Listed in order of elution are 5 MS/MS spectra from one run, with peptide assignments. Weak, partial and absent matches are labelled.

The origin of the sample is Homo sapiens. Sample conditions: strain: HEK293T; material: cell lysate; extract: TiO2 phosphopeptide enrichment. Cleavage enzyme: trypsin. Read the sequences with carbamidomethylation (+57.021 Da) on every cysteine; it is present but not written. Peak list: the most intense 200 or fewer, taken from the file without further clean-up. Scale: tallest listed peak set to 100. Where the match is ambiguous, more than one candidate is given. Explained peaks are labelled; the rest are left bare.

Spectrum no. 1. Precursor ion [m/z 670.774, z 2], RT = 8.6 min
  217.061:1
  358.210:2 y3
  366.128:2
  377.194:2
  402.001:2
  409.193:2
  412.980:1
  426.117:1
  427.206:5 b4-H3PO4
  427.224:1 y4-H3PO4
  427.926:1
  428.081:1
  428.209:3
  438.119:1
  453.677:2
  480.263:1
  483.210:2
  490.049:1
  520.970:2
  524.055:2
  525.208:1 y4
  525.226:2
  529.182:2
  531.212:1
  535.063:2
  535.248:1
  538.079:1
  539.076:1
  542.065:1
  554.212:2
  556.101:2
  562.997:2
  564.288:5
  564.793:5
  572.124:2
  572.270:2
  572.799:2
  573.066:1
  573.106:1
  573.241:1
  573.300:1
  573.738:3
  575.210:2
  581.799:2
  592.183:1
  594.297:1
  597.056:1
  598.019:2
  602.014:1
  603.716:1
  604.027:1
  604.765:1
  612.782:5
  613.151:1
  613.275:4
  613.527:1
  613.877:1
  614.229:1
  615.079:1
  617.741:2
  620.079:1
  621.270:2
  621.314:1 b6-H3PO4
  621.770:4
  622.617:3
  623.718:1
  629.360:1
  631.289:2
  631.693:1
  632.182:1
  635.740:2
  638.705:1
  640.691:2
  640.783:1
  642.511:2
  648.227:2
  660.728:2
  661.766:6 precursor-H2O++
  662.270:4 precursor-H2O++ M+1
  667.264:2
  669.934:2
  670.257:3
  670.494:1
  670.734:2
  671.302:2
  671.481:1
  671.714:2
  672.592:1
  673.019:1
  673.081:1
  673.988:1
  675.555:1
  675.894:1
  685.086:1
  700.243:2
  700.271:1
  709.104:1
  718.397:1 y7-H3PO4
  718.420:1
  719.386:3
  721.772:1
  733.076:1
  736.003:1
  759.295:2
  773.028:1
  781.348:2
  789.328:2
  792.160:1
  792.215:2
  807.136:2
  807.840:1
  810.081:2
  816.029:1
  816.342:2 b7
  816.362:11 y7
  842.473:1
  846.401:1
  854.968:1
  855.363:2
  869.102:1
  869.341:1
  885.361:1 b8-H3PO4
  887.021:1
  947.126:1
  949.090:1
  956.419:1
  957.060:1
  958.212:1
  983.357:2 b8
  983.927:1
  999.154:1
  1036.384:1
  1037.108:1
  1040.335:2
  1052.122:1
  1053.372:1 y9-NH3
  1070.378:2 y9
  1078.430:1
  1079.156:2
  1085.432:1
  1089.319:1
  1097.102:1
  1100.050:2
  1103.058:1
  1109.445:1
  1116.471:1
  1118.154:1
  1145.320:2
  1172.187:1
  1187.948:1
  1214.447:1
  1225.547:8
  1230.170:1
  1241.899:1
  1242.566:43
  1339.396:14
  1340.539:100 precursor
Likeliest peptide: RNSS(+79.97)PPPS(+79.97)PNK
ID confidence: favoured
Alternative assignments: RNS(+79.97)SPPPS(+79.97)PNK (outside chance)
Source protein: Plasma membrane calcium-transporting ATPase 1 (ATP2B1, P20020)
Protein's organism: Homo sapiens
Precursor neutral mass: 1339.533 Da

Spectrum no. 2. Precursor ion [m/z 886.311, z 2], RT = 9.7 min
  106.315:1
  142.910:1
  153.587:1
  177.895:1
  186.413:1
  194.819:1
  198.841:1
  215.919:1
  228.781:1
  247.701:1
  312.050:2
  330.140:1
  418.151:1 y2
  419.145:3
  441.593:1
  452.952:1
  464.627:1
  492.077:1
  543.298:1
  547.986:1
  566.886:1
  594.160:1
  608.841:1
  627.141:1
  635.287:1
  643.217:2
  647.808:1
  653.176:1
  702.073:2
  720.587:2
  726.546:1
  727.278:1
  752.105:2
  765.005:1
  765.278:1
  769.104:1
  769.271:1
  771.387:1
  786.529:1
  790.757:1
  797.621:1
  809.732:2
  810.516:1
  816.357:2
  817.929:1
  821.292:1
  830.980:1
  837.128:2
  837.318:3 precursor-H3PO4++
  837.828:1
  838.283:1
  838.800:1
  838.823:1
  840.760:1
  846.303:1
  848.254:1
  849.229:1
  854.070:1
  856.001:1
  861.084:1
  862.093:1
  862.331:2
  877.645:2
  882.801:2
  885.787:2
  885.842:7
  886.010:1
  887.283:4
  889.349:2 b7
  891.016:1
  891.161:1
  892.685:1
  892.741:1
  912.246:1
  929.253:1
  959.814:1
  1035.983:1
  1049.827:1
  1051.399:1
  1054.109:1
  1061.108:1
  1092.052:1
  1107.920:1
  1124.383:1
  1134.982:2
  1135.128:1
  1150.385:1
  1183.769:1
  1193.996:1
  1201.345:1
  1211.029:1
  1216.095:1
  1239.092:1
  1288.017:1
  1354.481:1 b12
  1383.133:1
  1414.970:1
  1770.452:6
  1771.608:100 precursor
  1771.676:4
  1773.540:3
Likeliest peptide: DRDYSDHPS(+79.97)GGSY(+79.97)R
ID confidence: outside chance
Alternative assignments: DRDYSDHPSGGS(+79.97)Y(+79.97)R (outside chance); DRDYSDHPS(+79.97)GGS(+79.97)YR (outside chance)
Precursor neutral mass: 1770.607 Da

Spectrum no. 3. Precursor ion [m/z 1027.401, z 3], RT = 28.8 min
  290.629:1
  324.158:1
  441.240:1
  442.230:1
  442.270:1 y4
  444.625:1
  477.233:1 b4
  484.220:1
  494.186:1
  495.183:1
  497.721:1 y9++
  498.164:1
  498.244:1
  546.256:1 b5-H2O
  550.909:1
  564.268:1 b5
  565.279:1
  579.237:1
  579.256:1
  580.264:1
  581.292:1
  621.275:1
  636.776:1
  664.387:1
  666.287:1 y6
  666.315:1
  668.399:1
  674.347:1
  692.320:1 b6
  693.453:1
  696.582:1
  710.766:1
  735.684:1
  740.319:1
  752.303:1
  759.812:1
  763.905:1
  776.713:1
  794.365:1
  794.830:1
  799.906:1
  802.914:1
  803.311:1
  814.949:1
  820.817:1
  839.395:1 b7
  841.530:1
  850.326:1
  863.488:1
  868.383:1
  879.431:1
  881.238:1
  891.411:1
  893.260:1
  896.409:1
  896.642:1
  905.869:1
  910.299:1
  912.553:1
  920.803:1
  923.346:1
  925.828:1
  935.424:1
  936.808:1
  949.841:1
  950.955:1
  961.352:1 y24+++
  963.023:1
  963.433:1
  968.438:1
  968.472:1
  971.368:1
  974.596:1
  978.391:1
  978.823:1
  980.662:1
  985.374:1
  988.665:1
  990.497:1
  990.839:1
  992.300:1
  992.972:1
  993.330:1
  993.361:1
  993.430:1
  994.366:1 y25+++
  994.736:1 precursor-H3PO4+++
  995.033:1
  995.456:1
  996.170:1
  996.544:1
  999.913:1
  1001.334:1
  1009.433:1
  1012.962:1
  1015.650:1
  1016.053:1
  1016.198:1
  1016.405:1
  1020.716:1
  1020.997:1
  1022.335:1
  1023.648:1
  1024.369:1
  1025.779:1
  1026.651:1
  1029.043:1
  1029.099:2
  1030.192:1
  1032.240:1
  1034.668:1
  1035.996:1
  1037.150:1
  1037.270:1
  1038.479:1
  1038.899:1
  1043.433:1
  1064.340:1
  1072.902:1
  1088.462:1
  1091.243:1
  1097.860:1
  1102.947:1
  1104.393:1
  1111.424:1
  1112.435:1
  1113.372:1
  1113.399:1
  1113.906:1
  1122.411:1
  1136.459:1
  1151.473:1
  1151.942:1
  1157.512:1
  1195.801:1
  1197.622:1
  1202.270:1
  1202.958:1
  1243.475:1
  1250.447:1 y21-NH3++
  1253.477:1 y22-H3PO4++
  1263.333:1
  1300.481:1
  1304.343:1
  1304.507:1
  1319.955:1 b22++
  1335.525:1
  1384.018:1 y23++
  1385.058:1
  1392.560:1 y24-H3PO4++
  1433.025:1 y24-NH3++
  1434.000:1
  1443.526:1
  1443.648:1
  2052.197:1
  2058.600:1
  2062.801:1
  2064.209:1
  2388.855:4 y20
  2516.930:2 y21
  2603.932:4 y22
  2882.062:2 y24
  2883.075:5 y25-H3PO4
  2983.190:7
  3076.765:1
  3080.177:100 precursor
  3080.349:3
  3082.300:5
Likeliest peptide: VVDYSQFQESDDADEDY(+79.97)GRDS(+79.97)GPPTK
ID confidence: outside chance
Alternative assignments: VVDYSQFQES(+79.97)DDADEDYGRDS(+79.97)GPPTK (outside chance); VVDYSQFQESDDADEDY(+79.97)GRDSGPPT(+79.97)K (outside chance); VVDYSQFQES(+79.97)DDADEDYGRDSGPPT(+79.97)K (outside chance)
Precursor neutral mass: 3079.181 Da

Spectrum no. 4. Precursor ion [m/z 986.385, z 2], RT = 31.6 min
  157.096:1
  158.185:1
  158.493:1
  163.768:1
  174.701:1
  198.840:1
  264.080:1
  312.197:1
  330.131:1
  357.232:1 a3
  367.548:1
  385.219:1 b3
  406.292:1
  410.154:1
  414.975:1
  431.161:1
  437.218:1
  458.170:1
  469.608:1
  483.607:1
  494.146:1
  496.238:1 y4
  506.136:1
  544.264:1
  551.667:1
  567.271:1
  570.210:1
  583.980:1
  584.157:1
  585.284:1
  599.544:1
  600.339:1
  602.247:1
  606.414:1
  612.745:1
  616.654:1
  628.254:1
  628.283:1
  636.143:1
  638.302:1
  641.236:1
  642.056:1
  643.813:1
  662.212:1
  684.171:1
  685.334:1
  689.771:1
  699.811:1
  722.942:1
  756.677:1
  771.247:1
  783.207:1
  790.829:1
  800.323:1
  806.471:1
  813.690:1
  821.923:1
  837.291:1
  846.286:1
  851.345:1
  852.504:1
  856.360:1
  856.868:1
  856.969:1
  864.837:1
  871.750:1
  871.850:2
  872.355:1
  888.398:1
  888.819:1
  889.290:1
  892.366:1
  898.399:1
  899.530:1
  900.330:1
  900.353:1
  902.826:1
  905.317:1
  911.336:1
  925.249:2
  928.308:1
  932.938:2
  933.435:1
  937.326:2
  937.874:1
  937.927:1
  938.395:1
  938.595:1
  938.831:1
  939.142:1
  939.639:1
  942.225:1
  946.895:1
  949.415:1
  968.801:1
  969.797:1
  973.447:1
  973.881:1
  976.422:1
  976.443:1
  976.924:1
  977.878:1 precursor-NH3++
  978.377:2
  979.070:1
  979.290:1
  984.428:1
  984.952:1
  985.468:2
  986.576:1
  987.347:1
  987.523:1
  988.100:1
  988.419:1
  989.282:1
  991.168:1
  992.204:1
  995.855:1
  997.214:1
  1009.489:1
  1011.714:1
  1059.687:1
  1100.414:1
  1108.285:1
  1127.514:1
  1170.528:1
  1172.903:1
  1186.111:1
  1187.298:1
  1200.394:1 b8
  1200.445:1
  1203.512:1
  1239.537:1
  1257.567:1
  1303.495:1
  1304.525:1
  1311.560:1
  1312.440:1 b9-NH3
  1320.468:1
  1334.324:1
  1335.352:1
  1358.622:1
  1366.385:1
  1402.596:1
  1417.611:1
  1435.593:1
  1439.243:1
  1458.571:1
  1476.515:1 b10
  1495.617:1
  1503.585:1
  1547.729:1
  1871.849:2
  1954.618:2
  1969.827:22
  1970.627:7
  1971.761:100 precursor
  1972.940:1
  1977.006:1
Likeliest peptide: VRENNY(+79.97)TY(+79.97)EFDFSK
ID confidence: outside chance
Alternative assignments: VRENNY(+79.97)T(+79.97)YEFDFSK (outside chance); VRENNYT(+79.97)Y(+79.97)EFDFSK (outside chance)
Precursor neutral mass: 1970.755 Da

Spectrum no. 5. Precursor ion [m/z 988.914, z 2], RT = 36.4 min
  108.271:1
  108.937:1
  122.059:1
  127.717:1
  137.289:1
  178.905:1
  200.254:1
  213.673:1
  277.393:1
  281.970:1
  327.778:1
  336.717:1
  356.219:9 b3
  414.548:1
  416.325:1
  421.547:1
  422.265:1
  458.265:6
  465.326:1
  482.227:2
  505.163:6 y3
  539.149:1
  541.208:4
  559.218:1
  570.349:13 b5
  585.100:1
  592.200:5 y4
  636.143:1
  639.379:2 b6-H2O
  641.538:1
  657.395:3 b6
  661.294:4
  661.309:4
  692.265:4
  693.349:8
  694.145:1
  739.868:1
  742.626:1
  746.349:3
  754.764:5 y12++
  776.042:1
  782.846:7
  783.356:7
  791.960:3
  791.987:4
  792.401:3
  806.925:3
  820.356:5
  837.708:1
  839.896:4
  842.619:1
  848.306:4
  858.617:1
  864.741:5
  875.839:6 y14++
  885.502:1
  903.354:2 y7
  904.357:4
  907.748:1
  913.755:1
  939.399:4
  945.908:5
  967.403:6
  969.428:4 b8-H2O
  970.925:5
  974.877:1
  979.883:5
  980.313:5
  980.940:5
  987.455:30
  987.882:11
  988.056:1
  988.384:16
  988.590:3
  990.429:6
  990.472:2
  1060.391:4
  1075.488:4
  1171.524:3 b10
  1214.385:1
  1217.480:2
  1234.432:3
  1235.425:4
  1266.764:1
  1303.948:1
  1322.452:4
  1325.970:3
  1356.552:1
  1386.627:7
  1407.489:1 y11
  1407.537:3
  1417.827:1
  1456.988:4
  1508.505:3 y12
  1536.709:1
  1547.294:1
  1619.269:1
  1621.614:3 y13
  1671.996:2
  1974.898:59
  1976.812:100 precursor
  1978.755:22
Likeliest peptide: LLELTSSY(+79.97)SPDVSDY(+79.97)K
ID confidence: probable
Source protein: Coilin (COIL, P38432)
Protein's organism: Homo sapiens
Precursor neutral mass: 1975.813 Da
Residues the ladder does not order: S7-S9, D11-V12, D14-K16